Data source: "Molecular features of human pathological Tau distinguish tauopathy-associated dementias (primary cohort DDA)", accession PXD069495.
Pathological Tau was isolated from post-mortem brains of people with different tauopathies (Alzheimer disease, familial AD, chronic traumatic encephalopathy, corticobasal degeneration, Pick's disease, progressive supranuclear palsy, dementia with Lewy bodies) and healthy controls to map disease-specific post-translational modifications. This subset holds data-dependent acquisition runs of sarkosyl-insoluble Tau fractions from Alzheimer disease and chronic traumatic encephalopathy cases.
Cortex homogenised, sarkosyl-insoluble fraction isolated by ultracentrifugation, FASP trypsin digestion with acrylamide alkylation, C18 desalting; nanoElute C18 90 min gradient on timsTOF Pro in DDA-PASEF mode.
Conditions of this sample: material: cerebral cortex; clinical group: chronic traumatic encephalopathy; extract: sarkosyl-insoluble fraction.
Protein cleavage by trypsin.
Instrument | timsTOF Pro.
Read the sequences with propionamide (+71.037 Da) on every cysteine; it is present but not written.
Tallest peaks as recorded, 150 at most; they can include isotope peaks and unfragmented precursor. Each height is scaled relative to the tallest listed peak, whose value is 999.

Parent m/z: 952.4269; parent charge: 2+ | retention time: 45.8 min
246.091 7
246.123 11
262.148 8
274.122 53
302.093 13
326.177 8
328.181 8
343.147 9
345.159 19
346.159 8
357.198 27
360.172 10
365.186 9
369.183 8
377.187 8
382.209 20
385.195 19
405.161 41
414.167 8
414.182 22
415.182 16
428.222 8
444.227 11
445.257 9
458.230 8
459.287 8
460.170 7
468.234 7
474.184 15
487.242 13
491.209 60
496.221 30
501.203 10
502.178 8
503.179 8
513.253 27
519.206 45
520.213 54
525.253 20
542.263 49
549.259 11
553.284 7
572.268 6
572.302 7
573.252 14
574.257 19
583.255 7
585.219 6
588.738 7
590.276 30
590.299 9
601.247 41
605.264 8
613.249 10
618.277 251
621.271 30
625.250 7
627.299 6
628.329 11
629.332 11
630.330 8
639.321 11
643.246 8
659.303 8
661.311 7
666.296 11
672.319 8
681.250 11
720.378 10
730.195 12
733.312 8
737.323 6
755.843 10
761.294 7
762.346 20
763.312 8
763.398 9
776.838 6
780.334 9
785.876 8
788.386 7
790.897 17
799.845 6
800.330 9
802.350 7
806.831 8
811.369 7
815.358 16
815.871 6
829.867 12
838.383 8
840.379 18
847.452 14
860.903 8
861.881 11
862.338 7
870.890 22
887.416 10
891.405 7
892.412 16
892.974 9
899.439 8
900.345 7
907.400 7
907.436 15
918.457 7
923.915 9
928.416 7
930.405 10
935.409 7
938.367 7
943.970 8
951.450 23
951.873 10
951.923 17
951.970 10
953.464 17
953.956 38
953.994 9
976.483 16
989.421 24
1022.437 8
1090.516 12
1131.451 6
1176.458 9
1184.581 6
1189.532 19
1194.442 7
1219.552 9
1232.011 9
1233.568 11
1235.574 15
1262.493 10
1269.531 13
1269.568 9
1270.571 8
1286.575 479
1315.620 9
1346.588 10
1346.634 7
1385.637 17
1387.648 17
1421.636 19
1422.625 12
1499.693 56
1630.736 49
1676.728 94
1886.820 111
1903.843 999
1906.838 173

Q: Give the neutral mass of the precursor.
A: 1902.839 Da; that is (m/z − 1.00728) times 2.

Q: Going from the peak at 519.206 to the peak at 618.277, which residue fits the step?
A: The two peaks differ by 99.071; this matches valine (V), residue mass 99.068.

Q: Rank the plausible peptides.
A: {"CVMNVPSLCGTDHTER": "secure, 99%"}

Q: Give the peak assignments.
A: 246.123 a2, 274.122 b2, 345.159 VMN internal, 405.161 b3, 444.227 VMNV internal, 491.209 a4, 501.203 b4-18, 502.178 b4-17, 519.206 b4, 525.253 y4-17, 542.263 y4, 590.276 a5, 601.247 b5-17, 618.277 b5, 802.350 b7, 815.358 y7, 815.871 y14^2, 989.421 y8, 1189.532 y10, 1269.531 y11-17, 1286.575 y11, 1385.637 y12, 1499.693 y13, 1630.736 y14, 1903.843 parent

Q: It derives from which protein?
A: Protein kinase C beta type (PRKCB, P05771), residues 143 to 158.

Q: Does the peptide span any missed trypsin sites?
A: No missed cleavages.

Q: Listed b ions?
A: b2, b3, b4, b5 and b7.

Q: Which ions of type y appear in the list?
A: y4, y7, y8, y10, y11, y12, y13 and y14.